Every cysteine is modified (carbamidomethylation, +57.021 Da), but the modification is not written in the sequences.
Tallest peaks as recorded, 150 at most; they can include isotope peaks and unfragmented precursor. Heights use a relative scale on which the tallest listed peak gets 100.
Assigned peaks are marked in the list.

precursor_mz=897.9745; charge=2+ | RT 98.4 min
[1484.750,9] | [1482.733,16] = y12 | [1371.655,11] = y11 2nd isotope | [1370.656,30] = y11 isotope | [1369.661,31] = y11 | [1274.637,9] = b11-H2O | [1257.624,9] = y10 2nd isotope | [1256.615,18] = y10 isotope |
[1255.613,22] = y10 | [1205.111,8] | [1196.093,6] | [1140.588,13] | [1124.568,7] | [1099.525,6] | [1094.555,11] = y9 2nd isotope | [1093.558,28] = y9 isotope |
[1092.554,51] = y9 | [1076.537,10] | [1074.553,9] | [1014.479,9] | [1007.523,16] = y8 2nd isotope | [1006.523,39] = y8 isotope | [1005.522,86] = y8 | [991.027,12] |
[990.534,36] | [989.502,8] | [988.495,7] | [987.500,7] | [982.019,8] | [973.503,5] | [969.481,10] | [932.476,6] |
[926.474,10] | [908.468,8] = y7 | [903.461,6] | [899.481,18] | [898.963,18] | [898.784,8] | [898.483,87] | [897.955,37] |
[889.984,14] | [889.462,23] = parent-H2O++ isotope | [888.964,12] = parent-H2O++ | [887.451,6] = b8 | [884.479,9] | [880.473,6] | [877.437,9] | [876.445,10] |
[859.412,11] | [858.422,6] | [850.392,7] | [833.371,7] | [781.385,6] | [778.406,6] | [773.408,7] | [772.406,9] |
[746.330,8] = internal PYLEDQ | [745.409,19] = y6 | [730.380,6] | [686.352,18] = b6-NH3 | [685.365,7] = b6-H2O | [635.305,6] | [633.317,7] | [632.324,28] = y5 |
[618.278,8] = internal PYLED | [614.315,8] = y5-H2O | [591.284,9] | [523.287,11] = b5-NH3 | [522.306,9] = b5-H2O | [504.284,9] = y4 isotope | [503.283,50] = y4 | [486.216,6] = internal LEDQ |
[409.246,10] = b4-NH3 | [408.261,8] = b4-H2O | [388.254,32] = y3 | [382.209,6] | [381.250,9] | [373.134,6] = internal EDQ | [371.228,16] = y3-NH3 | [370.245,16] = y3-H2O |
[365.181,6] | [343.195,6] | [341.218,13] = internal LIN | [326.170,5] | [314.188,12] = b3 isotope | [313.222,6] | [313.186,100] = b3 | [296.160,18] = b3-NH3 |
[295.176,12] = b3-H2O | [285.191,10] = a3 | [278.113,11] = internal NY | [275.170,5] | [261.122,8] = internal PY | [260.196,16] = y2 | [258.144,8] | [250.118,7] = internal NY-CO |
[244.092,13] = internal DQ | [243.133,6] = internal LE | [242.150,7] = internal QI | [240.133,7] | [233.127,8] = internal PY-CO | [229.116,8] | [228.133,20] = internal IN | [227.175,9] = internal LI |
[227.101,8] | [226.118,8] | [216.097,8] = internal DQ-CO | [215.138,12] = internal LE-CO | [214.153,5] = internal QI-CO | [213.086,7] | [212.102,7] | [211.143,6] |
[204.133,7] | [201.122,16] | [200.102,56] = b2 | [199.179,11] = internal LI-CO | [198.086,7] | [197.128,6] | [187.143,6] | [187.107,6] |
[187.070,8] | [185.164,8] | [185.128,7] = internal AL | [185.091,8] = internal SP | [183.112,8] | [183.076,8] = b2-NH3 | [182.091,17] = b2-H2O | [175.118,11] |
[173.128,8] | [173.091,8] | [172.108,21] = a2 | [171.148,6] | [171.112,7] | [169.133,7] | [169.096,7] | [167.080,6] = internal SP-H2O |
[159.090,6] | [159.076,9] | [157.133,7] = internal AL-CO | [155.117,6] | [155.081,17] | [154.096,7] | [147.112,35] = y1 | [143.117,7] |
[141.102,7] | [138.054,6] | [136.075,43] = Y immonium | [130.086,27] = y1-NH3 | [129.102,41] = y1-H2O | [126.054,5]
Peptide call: QALINYSPYLEDQIK, fairly confident, 90%
Modifications: none | Elemental formula: C82H127N19O26 | Calculated mass: 1793.9200 Da | Precursor mass error: +8.1 ppm

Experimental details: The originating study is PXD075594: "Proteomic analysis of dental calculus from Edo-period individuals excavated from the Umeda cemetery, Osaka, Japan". Enzyme used for proteolysis: trypsin. MS/MS on Q Exactive Plus, fragmentation by HCD.